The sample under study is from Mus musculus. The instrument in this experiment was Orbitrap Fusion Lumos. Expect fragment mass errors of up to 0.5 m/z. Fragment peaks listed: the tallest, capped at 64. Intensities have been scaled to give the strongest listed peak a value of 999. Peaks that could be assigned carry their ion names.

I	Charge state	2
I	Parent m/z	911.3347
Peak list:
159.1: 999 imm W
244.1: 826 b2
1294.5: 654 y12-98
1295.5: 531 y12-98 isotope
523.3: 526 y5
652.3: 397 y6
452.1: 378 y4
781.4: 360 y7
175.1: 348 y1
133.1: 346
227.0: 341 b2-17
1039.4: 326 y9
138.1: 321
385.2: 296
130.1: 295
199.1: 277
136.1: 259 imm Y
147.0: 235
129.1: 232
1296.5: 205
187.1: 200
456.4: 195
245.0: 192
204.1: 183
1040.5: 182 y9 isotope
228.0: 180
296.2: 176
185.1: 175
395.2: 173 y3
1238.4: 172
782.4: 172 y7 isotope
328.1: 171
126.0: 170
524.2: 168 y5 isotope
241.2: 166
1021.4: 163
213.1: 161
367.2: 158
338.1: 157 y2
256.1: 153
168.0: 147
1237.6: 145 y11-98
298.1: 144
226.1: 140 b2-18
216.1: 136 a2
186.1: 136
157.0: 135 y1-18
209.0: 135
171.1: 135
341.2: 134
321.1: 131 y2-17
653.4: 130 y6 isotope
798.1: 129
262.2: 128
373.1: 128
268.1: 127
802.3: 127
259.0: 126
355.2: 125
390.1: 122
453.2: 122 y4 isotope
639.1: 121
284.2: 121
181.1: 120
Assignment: DQWGS(+79.97)EEEEEAGGYR (very high, 99%)
PTMs: phosphorylation on S5
Elemental formula: C72H101N20O34P
Mass error: +1.2 ppm
Matched intensity: 52%
Protein: Cdc42 effector protein 4 (Cdc42ep4, Q9JM96)
Location: 219-233
Organism: Mus musculus
Order taken from the database: D1-Q2, W3-E6